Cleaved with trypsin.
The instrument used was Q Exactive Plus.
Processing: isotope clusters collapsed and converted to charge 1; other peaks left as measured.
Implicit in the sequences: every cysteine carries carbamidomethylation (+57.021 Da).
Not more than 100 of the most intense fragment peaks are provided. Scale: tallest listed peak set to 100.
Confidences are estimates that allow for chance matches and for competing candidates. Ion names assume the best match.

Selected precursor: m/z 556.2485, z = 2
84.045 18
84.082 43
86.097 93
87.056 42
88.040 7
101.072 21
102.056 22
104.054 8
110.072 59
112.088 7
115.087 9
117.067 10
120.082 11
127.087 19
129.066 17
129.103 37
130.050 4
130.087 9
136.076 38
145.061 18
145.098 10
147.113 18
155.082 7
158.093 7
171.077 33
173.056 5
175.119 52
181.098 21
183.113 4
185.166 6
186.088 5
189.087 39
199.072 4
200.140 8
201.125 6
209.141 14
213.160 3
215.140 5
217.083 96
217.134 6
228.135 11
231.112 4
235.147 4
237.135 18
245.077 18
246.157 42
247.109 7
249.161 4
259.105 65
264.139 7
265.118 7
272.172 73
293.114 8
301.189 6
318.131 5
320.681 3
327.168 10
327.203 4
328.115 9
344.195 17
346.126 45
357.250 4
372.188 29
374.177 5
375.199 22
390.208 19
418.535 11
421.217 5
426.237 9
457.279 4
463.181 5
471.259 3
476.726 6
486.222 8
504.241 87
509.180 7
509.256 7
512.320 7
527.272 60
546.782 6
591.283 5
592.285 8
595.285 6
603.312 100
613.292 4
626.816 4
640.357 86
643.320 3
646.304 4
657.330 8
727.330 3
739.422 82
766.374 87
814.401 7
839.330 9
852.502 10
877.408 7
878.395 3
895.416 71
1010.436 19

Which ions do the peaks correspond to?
[(603.312, "y5"), (217.083, "b2"), (766.374, "y6"), (504.241, "y4"), (895.416, "y7"), (175.119, "y1"), (346.126, "b3"), (246.157, "y2"), (189.087, "a2"), (136.076, "imm. Y"), (375.199, "y3"), (102.056, "imm. E"), (1010.436, "y8"), (84.045, "imm. E-18"), (328.115, "b3-18"), (158.093, "y1-17"), (112.088, "imm. R-17"), (877.408, "y7-18"), (88.040, "imm. D"), (509.180, "b4"), (318.131, "a3"), (199.072, "b2-18"), (878.395, "y7-17")]

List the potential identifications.
* TDEYVEEAR (high, 99%)

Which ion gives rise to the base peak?
The peak at m/z 603.312 is assigned to y5, which represents the last 5 residues (VEEAR), charge 1+.

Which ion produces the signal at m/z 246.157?
Peak m/z 246.157 -> y2: the last 2 residues (AR), charge 1+.